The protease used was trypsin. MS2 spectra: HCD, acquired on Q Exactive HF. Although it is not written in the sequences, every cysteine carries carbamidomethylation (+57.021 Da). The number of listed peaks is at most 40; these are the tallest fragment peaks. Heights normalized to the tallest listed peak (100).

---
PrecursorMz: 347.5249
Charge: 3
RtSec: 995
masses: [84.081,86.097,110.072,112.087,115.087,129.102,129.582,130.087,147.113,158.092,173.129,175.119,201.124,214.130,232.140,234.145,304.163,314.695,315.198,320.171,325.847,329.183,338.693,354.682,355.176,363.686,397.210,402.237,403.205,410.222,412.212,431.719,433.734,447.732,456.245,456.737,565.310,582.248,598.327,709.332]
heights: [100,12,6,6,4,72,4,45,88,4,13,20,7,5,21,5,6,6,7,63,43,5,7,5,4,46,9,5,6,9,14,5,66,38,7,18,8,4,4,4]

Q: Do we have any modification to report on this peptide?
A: Nope.

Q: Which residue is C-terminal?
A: K = lysine.

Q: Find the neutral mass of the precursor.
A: With 1.00728 as the proton mass, (m/z − 1.00728) × 3 = 1039.553 Da.

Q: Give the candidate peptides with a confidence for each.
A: RRNPDSPAK
Confidence: very high, 99%

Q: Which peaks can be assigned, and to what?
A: 84.081 K-NH3 immonium, 147.113 y1, 129.102 y1-H2O, 320.171 b5(2+), 363.686 b6(2+), 130.087 y1-NH3, 447.732 b8(2+), 412.212 b7(2+), 410.222 b3-NH3, 201.124 y2-NH3, 403.205 b7-H2O(2+), 112.087 R-NH3 immonium, 354.682 b6-H2O(2+), 402.237 y4, 214.130 b3(2+), 355.176 b6-NH3(2+)

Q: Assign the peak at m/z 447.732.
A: The ion observed at m/z 447.732 is b8(2+). It represents the first 8 residues (RRNPDSPA), charge 2+.

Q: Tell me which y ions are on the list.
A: y1 and y4.

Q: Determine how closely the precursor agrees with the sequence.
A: The deviation from the calculated m/z of 347.5247 is +0.6 ppm.